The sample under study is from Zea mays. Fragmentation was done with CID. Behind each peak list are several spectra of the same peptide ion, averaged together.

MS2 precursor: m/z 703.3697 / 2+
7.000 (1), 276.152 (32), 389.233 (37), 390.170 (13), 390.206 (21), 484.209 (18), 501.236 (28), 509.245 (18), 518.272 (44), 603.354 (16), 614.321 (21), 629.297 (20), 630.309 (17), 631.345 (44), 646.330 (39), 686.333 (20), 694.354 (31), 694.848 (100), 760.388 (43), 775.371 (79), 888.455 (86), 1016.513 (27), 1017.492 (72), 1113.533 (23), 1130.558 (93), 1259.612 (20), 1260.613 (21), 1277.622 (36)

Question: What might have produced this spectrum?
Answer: {"KFNQIEQELEK": "99%"}

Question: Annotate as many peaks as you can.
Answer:
276.152: y2
389.233: y3
646.330: y5
775.371: y6
1016.513: y8
1277.622: y10
390.206: b3
518.272: b4
631.345: b5
760.388: b6
888.455: b7
1017.492: b8
509.245: b8++
1130.558: b9
1259.612: b10
630.309: b10++
629.297: y5-NH3
1260.613: y10-NH3
501.236: b4-NH3
614.321: b5-NH3
1113.533: b9-NH3
603.354: a5
694.354: precursor-H2O++
694.848: precursor-NH3++
390.170: int(FNQ)

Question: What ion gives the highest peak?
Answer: m/z 694.848 corresponds to precursor-NH3++, i.e. the whole peptide after loss of ammonia.

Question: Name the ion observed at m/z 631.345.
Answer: The signal at m/z 631.345 is annotated b5: the first 5 residues (KFNQI), charge 1+.

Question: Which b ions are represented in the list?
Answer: b3, b4, b5, b6, b7, b8, b9 and b10.